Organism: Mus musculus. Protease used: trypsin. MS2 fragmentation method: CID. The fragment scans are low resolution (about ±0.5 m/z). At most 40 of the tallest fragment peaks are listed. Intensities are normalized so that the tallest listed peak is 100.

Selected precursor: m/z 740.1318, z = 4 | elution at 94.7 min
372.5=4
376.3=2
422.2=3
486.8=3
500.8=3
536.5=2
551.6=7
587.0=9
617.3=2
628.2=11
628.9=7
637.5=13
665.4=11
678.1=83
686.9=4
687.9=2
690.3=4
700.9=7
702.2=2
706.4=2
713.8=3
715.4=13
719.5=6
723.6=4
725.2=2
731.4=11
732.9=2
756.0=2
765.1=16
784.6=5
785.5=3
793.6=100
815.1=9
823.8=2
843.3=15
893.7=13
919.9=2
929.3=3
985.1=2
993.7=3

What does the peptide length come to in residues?
Peptide length = 24 residues.

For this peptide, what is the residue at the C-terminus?
K, lysine.

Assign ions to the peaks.
793.6 y(13)(2+), 765.1 y(12)(2+), 843.3 y(14)(2+) or b(6), 637.5 b(10)(2+), 893.7 y(15)(2+), 715.4 b(12)(2+), 665.4 y(10)(2+), 815.1 b(14)(2+), 587.0 b(9)(2+), 700.9 y(11)(2+), 784.6 y(13)-H2O(2+), 929.3 y(16)(2+), 993.7 y(17)(2+), 500.8 y(7)(2+), 756.0 y(12)-H2O(2+)

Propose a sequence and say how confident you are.
[TMT6plex]-VTVDQAEEATVGQAEEATVGHTEK[TMT6plex]
Chance of being right: 99%

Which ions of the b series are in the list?
b9, b10, b12 and b14.

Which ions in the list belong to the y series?
y7, y10, y11, y12, y13, y15, y16 and y17.

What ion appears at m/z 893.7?
The peak at m/z 893.7 belongs to y(15)(2+), i.e. the last 15 residues (TVGQAEEATVGHTEK), charge 2+.

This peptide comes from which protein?
A-kinase anchor protein 5 (Akap5, D3YVF0), residues 515 to 538.